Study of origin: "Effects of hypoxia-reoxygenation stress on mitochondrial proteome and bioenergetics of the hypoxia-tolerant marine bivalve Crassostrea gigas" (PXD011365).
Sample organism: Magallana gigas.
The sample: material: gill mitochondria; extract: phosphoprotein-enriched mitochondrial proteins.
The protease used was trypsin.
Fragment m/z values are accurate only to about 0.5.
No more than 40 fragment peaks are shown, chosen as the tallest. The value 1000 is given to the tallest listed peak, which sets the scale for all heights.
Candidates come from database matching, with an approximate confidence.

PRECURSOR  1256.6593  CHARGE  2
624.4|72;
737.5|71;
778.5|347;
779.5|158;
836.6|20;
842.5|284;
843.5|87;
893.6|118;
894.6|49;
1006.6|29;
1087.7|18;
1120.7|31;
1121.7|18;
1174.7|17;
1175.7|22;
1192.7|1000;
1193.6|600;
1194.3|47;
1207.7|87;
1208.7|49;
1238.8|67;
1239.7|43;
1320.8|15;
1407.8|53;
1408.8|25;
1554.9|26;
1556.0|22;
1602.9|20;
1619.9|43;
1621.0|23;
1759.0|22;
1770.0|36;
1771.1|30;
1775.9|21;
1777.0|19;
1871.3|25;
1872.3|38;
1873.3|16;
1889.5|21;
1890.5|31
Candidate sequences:
1. LTNAELTGGTFSLSNIGVIGGTYAR 99%
Calculated monoisotopic mass: 2511.2969 Da
Precursor error: +2.8 ppm
Explained intensity: 67%
Bonds covered: 10 of 24
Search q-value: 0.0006
Neutral mass: 2511.304 Da
Peak labels: y7 = 737.5, y8 = 836.6, y9 = 893.6, y9 isotope = 894.6, y10 = 1006.6, b11-H2O = 1087.7, y11 = 1120.7, y11 isotope = 1121.7, b12-H2O = 1174.7, b12-NH3 = 1175.7, b12 = 1192.7, b12 isotope = 1193.6, y12 = 1207.7, y12 isotope = 1208.7, y13 = 1320.8, y14 = 1407.8, y14 isotope = 1408.8, y15 = 1554.9, y15 isotope = 1556.0, b16-NH3 = 1602.9, b16 = 1619.9, b16 isotope = 1621.0, b18-NH3 = 1759.0, y18 = 1770.0, y18 isotope = 1771.1, b18 = 1775.9, b18 isotope = 1777.0